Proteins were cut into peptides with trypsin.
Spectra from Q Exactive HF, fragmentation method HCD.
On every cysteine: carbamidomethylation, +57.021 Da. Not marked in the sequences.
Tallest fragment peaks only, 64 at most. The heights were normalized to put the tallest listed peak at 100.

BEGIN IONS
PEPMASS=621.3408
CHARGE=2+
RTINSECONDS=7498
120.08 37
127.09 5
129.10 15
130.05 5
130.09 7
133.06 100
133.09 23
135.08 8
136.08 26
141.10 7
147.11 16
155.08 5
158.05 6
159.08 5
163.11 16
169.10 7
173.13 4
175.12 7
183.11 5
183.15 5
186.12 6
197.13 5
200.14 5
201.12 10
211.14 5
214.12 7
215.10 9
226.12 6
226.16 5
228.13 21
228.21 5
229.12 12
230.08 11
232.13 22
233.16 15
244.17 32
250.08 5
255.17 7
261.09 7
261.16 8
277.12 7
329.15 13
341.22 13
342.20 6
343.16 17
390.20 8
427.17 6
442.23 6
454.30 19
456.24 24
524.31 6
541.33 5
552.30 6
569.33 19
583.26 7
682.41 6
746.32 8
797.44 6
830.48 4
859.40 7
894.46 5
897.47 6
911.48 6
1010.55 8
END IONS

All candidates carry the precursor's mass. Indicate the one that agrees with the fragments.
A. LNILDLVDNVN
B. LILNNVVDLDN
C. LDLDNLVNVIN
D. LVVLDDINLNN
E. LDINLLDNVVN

E
Matching the b and y ions to the spectrum gives 8 for A, 2 for B, 4 for C, 1 for D and 10 for E.

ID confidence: 0.99
Annotated peaks: y1+ = 133.06; a2+ = 201.12; y2-H2O+ = 214.12; y2-NH3+ = 215.10; b2+ = 229.12; y2+ = 232.13; int DNV = 329.15; int INL = 341.22; b3+ = 342.20; int DIN = 343.16; int LDNV = 442.23; int INLL = 454.30; b4+ = 456.24; a5+ = 541.33; b5-NH3+ = 552.30; b5+ = 569.33; b6+ = 682.41; b7+ = 797.44; b8-NH3+ = 894.46; b8+ = 911.48; b9+ = 1010.55